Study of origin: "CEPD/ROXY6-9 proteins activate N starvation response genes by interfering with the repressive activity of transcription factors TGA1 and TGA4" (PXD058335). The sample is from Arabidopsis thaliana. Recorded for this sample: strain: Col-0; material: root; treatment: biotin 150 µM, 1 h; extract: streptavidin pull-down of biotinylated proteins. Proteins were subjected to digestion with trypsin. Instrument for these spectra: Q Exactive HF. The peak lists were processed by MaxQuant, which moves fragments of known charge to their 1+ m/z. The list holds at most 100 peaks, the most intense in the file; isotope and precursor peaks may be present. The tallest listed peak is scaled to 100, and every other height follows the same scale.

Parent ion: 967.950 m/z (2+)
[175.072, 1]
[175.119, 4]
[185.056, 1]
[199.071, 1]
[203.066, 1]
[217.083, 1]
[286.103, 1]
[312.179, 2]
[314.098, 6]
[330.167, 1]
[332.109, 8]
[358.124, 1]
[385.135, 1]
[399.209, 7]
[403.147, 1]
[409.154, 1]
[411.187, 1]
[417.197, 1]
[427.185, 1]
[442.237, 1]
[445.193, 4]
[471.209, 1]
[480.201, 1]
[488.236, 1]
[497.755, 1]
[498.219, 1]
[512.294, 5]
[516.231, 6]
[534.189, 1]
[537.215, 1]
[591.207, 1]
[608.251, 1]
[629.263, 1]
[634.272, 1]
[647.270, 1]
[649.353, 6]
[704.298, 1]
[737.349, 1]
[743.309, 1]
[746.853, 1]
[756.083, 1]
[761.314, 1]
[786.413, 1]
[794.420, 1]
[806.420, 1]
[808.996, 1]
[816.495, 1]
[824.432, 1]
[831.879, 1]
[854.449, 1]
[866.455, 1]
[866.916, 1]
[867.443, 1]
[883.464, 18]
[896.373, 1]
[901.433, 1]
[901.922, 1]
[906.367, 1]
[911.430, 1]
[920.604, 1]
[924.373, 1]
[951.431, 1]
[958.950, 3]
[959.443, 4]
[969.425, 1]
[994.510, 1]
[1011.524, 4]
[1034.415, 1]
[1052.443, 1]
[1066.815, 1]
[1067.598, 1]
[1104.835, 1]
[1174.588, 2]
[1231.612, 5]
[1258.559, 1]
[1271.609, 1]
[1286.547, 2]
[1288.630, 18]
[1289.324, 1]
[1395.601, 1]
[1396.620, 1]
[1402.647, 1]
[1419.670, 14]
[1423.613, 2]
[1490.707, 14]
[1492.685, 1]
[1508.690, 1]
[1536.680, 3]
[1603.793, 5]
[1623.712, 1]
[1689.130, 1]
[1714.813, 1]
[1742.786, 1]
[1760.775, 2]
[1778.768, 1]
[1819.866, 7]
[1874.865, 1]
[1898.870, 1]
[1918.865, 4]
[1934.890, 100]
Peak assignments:
  175.12 y1
  312.18 y2
  399.21 y3
  512.29 y4
  649.35 y5
  786.41 y6
  883.46 y7
  1011.52 y8
  1174.59 y9
  1231.61 y10
  1288.63 y11
  1419.67 y12
  1490.71 y13
  1603.79 y14
  866.92 y15(2+)
  1819.87 y16
  203.07 b2
  332.11 b3
  445.19 b4
  516.23 b5
  647.27 b6
  704.30 b7
  761.31 b8
  924.37 b9
  1052.44 b10
  1286.55 b12
  1423.61 b13
  1536.68 b14
  1623.71 b15
  1760.78 b16
  497.76 y8-17(2+)
  1271.61 y11-17
  1402.65 y12-17
  737.35 y13-17(2+)
  1714.81 y15-18
  901.43 y16-18(2+)
  901.92 y16-17(2+)
  185.06 b2-18
  314.10 b3-18
  427.19 b4-18
  498.22 b5-18
  629.26 b6-18
  743.31 b8-18
  906.37 b9-18
  1742.79 b16-18
  175.07 a2
  417.20 a4
  488.24 a5
  1258.56 a12
  1508.69 a14
  958.95 parent-18(2+)
  959.44 parent-17(2+)
  1934.89 parent
  199.07 int(SE-18)
  217.08 int(SE)
  330.17 int(SEI)
  409.15 int(MGGY)
Hits: {"DSEIAMGGYQPHHLSHR": "99%"}
Calculated mass: 1933.8853 Da
Share of listed intensity explained: 92%
Bond coverage: 16 of 16
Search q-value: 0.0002
Neutral mass: 1933.885 Da
Residues the ladder does not order: none